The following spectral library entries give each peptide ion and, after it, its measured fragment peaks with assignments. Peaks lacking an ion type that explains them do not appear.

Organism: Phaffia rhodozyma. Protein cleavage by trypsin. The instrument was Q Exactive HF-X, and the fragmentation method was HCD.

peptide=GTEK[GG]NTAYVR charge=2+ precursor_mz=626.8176
136.076: 14% <imm. Y>;
141.066: 15% <b2-H2O>;
175.119: 42% <y1>;
270.108: 17% <b3-H2O>;
274.187: 25% <y2>;
437.250: 40% <y3>;
483.261: 19% <y7^2>;
508.288: 31% <y4>;
538.778: 22% <y8-H2O^2>;
589.301: 13% <y9-H2O^2>;
617.812: 39% <precursor-H2O^2>;
723.378: 100% <y6>;
965.517: 32% <y7>;
1094.556: 12% <y8>
Match probability: 0.99